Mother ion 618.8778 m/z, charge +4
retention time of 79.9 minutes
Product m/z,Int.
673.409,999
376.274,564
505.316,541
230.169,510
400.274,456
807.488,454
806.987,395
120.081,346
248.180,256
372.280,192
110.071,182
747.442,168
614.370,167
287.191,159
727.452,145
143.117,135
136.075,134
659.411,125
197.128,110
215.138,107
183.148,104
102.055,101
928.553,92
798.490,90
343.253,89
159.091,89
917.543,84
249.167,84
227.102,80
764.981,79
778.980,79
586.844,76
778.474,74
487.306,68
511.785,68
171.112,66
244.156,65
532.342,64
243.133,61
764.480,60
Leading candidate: [TMT6plex]-GIPPLSLRPANPLGIEIEK[TMT6plex]
Confidence: high
Neutral mass: 2471.482 Da
Labelled peaks: 102.055 is imm(E) | 143.117 is internal LG-CO | 171.112 is internal LG | 215.138 is internal IE-CO | 230.169 is cleaved tag | 243.133 is internal IE | 244.156 is y2-H2O^2+ | 287.191 is b1 | 372.280 is a2 | 376.274 is y1 | 400.274 is b2 | 487.306 is y2-H2O | 505.316 is y2 | 532.342 is b8^2+ | 614.370 is precursor-H2O^4+ | 673.409 is b11^2+ | 747.442 is y4 | 778.474 is b13^2+ | 778.980 is b13^2+ isotope | 806.987 is b14^2+ | 807.488 is b14^2+ isotope | 917.543 is y6

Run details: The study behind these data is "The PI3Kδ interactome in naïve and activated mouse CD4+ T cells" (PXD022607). The sample was sourced from Mus musculus. Recorded for this sample: material: CD4+ T cell blasts; extract: streptavidin affinity purification; mixed: p110δ-AviTag vs control pull-down, unstimulated vs TCR-stimulated. Proteolysis was carried out with trypsin. How were the spectra acquired? On Q Exactive Plus, using HCD.